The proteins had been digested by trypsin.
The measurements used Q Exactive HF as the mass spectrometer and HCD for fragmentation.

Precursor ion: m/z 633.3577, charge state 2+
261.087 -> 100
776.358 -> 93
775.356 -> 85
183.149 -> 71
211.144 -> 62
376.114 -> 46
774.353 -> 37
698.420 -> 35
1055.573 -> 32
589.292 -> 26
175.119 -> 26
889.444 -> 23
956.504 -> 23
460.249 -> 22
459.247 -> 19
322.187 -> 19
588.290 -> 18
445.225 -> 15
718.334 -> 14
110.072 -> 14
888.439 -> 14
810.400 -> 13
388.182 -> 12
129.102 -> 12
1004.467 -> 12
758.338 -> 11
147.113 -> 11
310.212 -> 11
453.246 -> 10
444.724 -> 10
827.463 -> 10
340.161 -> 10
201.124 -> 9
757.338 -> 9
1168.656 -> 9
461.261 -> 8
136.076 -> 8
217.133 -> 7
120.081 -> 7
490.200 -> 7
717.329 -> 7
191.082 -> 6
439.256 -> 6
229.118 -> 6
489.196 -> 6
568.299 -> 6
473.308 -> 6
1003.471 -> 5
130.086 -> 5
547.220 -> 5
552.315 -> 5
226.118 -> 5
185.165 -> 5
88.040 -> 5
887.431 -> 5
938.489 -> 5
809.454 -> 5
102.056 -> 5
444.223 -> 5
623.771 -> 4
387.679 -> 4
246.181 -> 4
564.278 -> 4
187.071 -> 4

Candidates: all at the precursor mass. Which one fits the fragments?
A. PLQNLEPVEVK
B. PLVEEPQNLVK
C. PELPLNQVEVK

The answer is B. Matching b and y ions: 6 for A, 12 for B and 3 for C.

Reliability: 99%
Ions assigned:
y1 147.11
y2 246.18
y4 473.31
y6 698.42
y7 827.46
y8 956.50
y9 1055.57
y10 1168.66
b2 211.14
b3 310.21
b4 439.26
b5 568.30
y1-H2O 129.10
y1-NH3 130.09
y7-H2O 809.45
y8-H2O 938.49
b8-H2O 889.44
a2 183.15
int(PQN) 340.16
int(PQNL) 453.25
int(PQNLV) 552.32
E immonium 102.06